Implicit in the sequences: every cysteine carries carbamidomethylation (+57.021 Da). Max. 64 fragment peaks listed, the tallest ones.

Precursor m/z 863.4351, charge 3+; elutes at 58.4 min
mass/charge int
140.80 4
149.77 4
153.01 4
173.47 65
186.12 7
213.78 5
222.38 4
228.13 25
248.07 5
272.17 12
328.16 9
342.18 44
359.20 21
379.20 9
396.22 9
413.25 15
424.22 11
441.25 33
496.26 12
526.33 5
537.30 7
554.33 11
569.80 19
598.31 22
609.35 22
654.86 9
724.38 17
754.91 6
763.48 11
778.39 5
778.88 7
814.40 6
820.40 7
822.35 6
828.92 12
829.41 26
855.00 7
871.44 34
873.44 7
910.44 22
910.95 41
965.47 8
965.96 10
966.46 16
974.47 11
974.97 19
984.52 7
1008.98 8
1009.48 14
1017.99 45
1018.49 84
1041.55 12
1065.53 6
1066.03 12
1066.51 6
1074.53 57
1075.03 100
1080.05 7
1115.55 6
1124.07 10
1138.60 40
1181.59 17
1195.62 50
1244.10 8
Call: LNNVLSQYTSCIGPGLFDIHSPR
Confidence: secure
Formula: C114H178N32O35S
Calculated monoisotopic mass: 2587.2853 Da
Error: -0.7 ppm
Intensity explained: 80%
Cleavages seen: 18 of 22
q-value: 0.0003
Source protein: 5-methyltetrahydropteroyltriglutamate--homocysteine S-methyltransferase (met26, B6K226)
Species: Schizosaccharomyces japonicus
Observed mass: 2587.283 Da
Fragment annotation: 228.13 is b2 | 248.07 is int. SC | 272.17 is y2 | 328.16 is int. NNV | 342.18 is b3 | 359.20 is y3 | 413.25 is a4 | 424.22 is b4-NH3 | 441.25 is b4 | 496.26 is y4 | 526.33 is a5 | 537.30 is b5-NH3 | 554.33 is b5 | 569.80 is y10²⁺ | 598.31 is y11²⁺ | 609.35 is y5 | 654.86 is y12²⁺ | 724.38 is y6 | 778.39 is y14²⁺ | 778.88 is y14²⁺ isotope | 820.40 is y15-NH3²⁺ | 871.44 is y7 | 910.44 is y16²⁺ | 910.95 is y16²⁺ isotope | 965.47 is y17-H2O²⁺ | 965.96 is y17-NH3²⁺ | 966.46 is y17-NH3²⁺ isotope | 974.47 is y17²⁺ | 974.97 is y17²⁺ isotope | 984.52 is y8 | 1008.98 is y18-H2O²⁺ | 1009.48 is y18-NH3²⁺ | 1017.99 is y18²⁺ | 1018.49 is y18²⁺ isotope | 1041.55 is y9 | 1065.53 is y19-H2O²⁺ | 1066.03 is y19-NH3²⁺ | 1074.53 is y19²⁺ | 1075.03 is y19²⁺ isotope | 1115.55 is b20²⁺ | 1124.07 is y20²⁺ | 1138.60 is y10 | 1195.62 is y11

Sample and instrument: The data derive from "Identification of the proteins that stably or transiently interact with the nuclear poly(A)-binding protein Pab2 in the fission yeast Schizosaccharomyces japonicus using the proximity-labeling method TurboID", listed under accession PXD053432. Species: Schizosaccharomyces japonicus. Conditions of this sample: material: vegetative cells; genotype: Pab2-TurboID fusion; treatment: bait: Pab2-TurboID proximity labeling; extract: streptavidin enrichment of biotinylated proteins. Protein digestion was performed with trypsin. Fragmentation by HCD; spectra measured on Orbitrap Fusion.